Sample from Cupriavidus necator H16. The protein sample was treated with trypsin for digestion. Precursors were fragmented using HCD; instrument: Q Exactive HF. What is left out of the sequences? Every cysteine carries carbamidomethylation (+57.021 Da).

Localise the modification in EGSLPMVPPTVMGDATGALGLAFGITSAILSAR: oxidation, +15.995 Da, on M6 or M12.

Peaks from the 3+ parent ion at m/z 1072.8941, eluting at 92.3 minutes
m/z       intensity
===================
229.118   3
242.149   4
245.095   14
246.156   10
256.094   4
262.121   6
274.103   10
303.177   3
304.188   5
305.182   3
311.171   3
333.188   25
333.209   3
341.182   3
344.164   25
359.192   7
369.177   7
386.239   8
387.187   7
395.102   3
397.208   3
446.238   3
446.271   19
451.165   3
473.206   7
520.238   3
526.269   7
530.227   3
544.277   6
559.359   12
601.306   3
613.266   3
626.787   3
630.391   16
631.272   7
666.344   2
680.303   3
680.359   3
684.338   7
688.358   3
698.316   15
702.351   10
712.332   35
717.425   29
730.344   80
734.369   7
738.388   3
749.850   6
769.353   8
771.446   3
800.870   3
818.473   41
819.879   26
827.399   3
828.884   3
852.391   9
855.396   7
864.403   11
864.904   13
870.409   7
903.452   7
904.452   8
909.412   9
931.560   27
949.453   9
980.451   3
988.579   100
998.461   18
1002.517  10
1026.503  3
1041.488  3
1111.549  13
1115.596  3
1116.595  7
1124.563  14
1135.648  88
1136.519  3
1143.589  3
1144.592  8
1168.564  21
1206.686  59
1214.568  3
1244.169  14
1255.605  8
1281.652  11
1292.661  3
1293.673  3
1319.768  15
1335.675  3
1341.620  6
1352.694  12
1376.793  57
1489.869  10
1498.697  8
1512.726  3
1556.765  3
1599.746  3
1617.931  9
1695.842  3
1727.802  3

The residue carrying it is M6: EGSLPM[+15.9949]VPPTVMGDATGALGLAFGITSAILSAR. b7 at 730.344, b11 at 1124.563 and y26++ at 1244.169 will fit M6 but will not fit M12.

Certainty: confident
Fragment ions:
m/z 242.15: GAL internal
m/z 245.10: PM[+15.9949] internal
m/z 246.16: y2
m/z 256.09: b3-H2O
m/z 274.10: b3
m/z 333.19: y3
m/z 344.16: PM[+15.9949]V internal
m/z 359.19: a4
m/z 369.18: b4-H2O
m/z 387.19: b4
m/z 446.27: y4
m/z 526.27: PPTVM internal
m/z 559.36: y5
m/z 613.27: b6-H2O
m/z 630.39: y6
m/z 631.27: b6
m/z 666.34: b7-CH4SO
m/z 702.35: a7
m/z 712.33: b7-H2O
m/z 717.43: y7
m/z 730.34: b7
m/z 818.47: y8
m/z 827.40: b8
m/z 931.56: y9
m/z 988.58: y10
m/z 1124.56: b11
m/z 1135.65: y11
m/z 1206.69: y12
m/z 1244.17: y26++
m/z 1255.61: b12
m/z 1319.77: y13
m/z 1376.79: y14
m/z 1489.87: y15
m/z 1498.70: b15
m/z 1599.75: b16
m/z 1617.93: y17
m/z 1727.80: b18